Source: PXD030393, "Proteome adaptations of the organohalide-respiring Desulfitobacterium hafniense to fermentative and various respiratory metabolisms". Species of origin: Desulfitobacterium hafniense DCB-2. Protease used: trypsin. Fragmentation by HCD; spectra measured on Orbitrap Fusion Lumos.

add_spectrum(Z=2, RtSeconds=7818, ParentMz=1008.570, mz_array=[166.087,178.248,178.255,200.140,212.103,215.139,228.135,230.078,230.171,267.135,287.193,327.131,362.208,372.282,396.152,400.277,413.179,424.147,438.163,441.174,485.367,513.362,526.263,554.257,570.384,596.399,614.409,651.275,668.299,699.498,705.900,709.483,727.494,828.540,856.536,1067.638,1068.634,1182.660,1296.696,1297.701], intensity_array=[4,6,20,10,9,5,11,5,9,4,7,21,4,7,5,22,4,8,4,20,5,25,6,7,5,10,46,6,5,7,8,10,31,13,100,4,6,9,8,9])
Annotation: 166.087 y1; 267.135 y2; 287.193 b1; 400.277 b2; 513.362 b3; 614.409 b4; 727.494 b5; 856.536 b6; 1067.638 b8; 1182.660 b9; 1296.696 b10; 362.208 y3-H2O; 596.399 b4-H2O; 709.483 b5-H2O; 372.282 a2; 485.367 a3; 699.498 a5; 828.540 a6; 200.140 int. NL-CO; 212.103 int. PN; 215.139 int. LT; 228.135 int. NL; 230.078 int. ND; 327.131 int. PND; 441.174 int. PNDN; 554.257 int. PNDNL; 668.299 int. PNDNLN; 230.171 whole tag; 1297.701 b10 M+1
Potential peptides:
* [TMT6plex]-GLLTIEPNDNLNLLTF, 0.99
Molecular formula: C89[13C]4H151N20[15N]O28
Calculated monoisotopic mass: 2015.1142 Da
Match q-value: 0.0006
Peptide ends: one end was not made by the enzyme
Stretches of unproven order: P7-N8, L11-L14